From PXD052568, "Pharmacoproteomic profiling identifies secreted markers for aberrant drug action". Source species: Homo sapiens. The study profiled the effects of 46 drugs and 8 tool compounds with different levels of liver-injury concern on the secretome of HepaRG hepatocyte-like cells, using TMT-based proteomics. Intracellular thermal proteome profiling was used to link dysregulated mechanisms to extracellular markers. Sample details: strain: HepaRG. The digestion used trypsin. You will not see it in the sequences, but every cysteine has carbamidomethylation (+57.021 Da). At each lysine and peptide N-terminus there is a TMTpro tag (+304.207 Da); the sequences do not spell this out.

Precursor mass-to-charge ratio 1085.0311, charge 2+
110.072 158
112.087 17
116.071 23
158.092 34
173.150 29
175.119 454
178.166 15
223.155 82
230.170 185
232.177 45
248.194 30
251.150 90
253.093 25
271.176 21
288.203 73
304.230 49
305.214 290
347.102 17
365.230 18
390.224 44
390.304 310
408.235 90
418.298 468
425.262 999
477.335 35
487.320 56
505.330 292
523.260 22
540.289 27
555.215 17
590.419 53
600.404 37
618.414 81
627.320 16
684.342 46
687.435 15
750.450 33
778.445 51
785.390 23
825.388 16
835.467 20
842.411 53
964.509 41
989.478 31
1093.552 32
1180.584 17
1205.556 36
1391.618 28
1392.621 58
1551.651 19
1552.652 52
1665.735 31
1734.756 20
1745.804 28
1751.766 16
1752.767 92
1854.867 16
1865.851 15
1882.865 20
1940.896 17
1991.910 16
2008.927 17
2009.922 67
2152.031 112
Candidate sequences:
1. LSLCGEESFGTGSDHIR | 0.99
Molecular formula: C85[13C]7H146N24[15N]2O32S
Theoretical neutral mass: 2168.0493 Da
Explained intensity: 80%
Bond coverage: 16 of 16
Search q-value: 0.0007
Protein match: Phosphoglucomutase-1 (PGM1, P36871)
Position in protein: 371-387
Taxon: Homo sapiens
Observed mass: 2168.048 Da
Residues whose order the peaks leave open: none
Annotated peaks: 175.12 [y1]; 288.20 [y2]; 425.26 [y3]; 540.29 [y4]; 627.32 [y5]; 684.34 [y6]; 785.39 [y7]; 842.41 [y8]; 989.48 [y9]; 1205.56 [y11]; 1391.62 [y13]; 1551.65 [y14]; 1751.77 [y16]; 418.30 [b1]; 505.33 [b2]; 618.41 [b3]; 778.45 [b4]; 835.47 [b5]; 964.51 [b6]; 1093.55 [b7]; 1180.58 [b8]; 158.09 [y1-NH3]; 271.18 [y2-NH3]; 408.24 [y3-NH3]; 523.26 [y4-NH3]; 825.39 [y8-NH3]; 487.32 [b2-H2O]; 600.40 [b3-H2O]; 390.30 [a1]; 477.34 [a2]; 590.42 [a3]; 750.45 [a4]; 223.16 [internal HI-CO]; 251.15 [internal HI]; 253.09 [internal DH]; 347.10 [internal CGE]; 110.07 [imm H]; 112.09 [imm R-NH3]; 305.21 [intact tag]